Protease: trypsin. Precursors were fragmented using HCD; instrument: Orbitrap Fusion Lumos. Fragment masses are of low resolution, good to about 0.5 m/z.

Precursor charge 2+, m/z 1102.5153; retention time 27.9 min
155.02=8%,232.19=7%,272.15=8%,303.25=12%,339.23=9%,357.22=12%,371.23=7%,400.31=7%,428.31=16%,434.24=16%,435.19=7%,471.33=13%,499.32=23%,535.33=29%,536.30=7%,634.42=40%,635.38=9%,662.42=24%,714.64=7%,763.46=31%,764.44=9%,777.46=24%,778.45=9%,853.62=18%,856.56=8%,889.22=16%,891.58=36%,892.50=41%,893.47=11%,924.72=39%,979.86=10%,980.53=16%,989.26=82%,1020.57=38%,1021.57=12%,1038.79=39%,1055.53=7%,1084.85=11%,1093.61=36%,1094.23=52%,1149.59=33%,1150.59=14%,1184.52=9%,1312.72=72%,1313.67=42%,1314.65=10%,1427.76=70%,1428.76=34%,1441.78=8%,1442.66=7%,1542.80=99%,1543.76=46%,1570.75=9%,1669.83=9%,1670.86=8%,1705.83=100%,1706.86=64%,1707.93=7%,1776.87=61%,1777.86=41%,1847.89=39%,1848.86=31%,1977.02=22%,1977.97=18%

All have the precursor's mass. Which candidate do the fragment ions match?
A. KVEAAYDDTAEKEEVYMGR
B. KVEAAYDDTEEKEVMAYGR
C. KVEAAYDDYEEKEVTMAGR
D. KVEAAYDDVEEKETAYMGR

C. Matched b and y fragment ions: 20 for A, 20 for B, 33 for C and 21 for D.

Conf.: 0.99
Peak labels: [(232.19, "y2 +GR"), (303.25, "y3 +A"), (434.24, "y4 +M"), (535.33, "y5 +T"), (634.42, "y6 +V"), (763.46, "y7 +E"), (891.58, "y8 +K"), (1020.57, "y9 +E"), (1149.59, "y10 +E"), (1312.72, "y11 +Y"), (1427.76, "y12 +D"), (714.64, "y12++"), (1542.80, "y13 +D"), (1705.83, "y14 +Y"), (853.62, "y14++"), (1776.87, "y15 +A"), (889.22, "y15++"), (1847.89, "y16 +A"), (924.72, "y16++"), (1977.02, "y17 +E"), (989.26, "y17++"), (1038.79, "y18++ +V"), (357.22, "b3 +KVE"), (428.31, "b4 +A"), (499.32, "b5 +A"), (662.42, "b6 +Y"), (777.46, "b7 +D"), (892.50, "b8 +D"), (1055.53, "b9 +Y"), (1184.52, "b10 +E"), (1441.78, "b12 +EK"), (1570.75, "b13 +E"), (1669.83, "b14 +V"), (339.23, "b3-H2O"), (400.31, "a4"), (471.33, "a5"), (1093.61, "p-H2O++"), (536.30, "y5 M+1"), (635.38, "y6 M+1"), (764.44, "y7 M+1"), (778.45, "b7 M+1"), (893.47, "b8 M+1"), (1021.57, "y9 M+1"), (1150.59, "y10 M+1"), (1428.76, "y12 M+1"), (1442.66, "b12 M+1"), (1543.76, "y13 M+1"), (1670.86, "b14 M+1"), (1706.86, "y14 M+1"), (1777.86, "y15 M+1"), (1848.86, "y16 M+1"), (1977.97, "y17 M+1")]